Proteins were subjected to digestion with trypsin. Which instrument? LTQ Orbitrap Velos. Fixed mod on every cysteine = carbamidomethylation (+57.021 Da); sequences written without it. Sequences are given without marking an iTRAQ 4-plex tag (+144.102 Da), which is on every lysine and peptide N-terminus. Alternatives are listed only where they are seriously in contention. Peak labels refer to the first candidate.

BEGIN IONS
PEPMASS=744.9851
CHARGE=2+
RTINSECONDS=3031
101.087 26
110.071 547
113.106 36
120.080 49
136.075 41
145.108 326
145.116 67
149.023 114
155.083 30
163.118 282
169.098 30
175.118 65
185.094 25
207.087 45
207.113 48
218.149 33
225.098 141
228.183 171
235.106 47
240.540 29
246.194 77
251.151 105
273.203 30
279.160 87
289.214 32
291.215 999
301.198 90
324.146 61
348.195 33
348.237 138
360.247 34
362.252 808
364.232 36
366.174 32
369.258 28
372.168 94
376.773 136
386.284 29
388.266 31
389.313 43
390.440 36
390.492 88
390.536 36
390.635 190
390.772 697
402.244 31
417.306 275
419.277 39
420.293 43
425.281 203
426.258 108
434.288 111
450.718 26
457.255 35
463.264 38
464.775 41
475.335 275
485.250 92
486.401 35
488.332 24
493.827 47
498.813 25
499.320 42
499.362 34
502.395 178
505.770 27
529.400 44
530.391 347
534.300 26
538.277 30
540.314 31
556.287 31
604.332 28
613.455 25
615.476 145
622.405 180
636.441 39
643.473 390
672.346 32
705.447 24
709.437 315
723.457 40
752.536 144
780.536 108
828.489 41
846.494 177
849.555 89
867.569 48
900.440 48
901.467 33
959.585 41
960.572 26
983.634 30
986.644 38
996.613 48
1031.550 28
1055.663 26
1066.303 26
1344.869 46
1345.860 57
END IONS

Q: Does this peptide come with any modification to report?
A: No reportable modification.

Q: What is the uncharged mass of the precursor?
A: M = (m/z − 1.00728) × 2 = 1487.956 Da.

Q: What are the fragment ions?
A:
291.22	y1 +K
362.25	y2 +A
475.34	y3 +L
622.41	y4 +F
709.44	y5 +S
846.49	y6 +H
959.59	y7 +L
417.31	b1 +K
530.39	b2 +L
643.47	b3 +L
780.54	b4 +H
390.77	b4²⁺
867.57	b5 +S
434.29	b5²⁺
273.20	y1-H2O
828.49	y6-H2O
849.56	b5-H2O
425.28	b5-H2O²⁺
996.61	b6-H2O
498.81	b6-H2O²⁺
389.31	a1
502.40	a2
615.48	a3
752.54	a4
207.09	int(HS-H2O)
207.11	int(SF-CO)
225.10	int(HS)
235.11	int(SF)
251.15	int(LH)
348.20	int(SFL)
364.23	int(LLH)
372.17	int(HSF)
485.25	int(LHSF)
110.07	imm(H)
120.08	imm(F)
145.11	intact tag

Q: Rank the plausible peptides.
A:
1) KLLHSFLAK (high)

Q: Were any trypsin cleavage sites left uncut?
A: No cut occurred after K1, so the count is 1.

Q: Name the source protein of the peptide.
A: Acyl-coenzyme A thioesterase 9, mitochondrial (ACOT9, Q9Y305), residues 65 to 73.

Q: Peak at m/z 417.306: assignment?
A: The peak at m/z 417.306 comes from b1, that is, the first residue (K), charge 1+.

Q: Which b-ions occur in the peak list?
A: b1, b2, b3, b4 and b5.